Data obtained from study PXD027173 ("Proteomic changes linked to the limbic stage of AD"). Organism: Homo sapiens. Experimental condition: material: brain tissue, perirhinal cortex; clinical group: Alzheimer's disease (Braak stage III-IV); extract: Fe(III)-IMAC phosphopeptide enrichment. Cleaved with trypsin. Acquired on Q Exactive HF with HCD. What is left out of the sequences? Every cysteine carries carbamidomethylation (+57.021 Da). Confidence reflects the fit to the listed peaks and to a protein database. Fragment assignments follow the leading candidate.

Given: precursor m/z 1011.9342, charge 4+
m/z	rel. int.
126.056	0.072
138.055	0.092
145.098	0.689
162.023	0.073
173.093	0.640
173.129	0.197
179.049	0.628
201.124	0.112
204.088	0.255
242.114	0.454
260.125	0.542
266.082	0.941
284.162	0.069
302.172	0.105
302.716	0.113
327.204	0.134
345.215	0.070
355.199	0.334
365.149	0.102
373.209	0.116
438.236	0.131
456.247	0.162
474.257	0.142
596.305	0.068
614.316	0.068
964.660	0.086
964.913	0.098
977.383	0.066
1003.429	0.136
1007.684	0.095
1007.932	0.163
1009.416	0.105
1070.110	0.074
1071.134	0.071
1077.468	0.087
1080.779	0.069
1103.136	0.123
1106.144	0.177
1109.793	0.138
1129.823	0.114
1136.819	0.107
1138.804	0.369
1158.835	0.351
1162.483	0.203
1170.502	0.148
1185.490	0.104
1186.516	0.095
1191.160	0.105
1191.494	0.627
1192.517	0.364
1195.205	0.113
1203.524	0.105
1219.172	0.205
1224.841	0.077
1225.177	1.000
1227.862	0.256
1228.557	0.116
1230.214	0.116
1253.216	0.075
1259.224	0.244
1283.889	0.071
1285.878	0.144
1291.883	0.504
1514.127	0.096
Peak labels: y1 +C 179.049 | y2 +S 266.082 | y3 +V 365.149 | y8 977.383 | y33^3 1191.160 | y34^3 +T 1224.841 | b2 +TA 173.093 | b3 +S 260.125 | b4 +L 373.209 | b5 +T 474.257 | b3-18 242.114 | b4-18 355.199 | b5-18 456.247 | b7-18 614.316 | a2 145.098 | a4 345.215 | precursor-17^4 1007.684 | int SLT-18 284.162 | int SLT 302.172 | precursor-17^4 M+1 1007.932
Ranked matches:
  TASLTSASS(ph)VDGSRPQACTHSESSEGLGQVNHTMEVSC, probability 0.15
  TASLTSAS(ph)SVDGSRPQACTHSESSEGLGQVNHTMEVSC, probability 0.10
  TASLTSASSVDGS(ph)RPQACTHSESSEGLGQVNHTMEVSC, probability 0.10
  TASLTSASSVDGSRPQACTHS(ph)ESSEGLGQVNHTMEVSC, probability 0.05
  none of these, probability 0.60
Too few site-determining ions to place the modification firmly.
Neutral mass: 4043.708 Da